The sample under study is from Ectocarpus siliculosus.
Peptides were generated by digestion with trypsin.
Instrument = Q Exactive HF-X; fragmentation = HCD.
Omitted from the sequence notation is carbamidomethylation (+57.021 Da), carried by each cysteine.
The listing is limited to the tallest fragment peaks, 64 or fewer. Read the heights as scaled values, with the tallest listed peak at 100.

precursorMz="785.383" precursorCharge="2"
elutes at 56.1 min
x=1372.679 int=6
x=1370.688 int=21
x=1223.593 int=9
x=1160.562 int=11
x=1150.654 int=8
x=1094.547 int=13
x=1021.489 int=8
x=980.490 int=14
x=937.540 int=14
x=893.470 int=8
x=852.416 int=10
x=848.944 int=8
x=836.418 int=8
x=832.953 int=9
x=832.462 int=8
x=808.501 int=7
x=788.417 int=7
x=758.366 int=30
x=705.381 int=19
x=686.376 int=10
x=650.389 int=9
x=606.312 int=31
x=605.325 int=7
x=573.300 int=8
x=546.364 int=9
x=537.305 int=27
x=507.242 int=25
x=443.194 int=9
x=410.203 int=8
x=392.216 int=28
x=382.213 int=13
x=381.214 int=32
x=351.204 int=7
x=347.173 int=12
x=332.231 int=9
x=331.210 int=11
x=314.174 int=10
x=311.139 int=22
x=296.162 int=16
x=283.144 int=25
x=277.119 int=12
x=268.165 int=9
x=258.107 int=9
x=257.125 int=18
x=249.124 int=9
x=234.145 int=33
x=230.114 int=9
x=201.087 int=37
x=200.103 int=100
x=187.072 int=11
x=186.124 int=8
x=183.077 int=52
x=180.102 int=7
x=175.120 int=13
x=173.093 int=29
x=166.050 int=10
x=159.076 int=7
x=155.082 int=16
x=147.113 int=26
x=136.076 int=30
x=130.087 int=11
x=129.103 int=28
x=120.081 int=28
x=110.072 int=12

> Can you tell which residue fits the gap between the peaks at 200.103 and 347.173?
A gap of 147.070 fits phenylalanine (F), residue mass 147.068.

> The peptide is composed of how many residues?
14 residues.

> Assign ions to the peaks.
| m/z | ion |
|---|---|
| 147.113 | y1 +K |
| 234.145 | y2 +S |
| 381.214 | y3 +F |
| 537.305 | y5 +GV |
| 650.389 | y6 +I |
| 893.470 | y8 +NE |
| 1094.547 | y10 +NS |
| 1223.593 | y11 +E |
| 200.103 | b2 +AQ |
| 347.173 | b3 +F |
| 129.103 | y1-18 |
| 130.087 | y1-17 |
| 183.077 | b2-17 |
| 120.081 | imm F |

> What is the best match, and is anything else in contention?
AQFENSNEIGVFSK (confidence 99%)
Probable second peptide in the scan: EALM(ox)TTVHAM(ox)TATQMVVDGTSK [z=3] - b2 201.087, b3 314.174, y4 392.216, y5 507.242, y6 606.312, y7 705.381, y8 836.418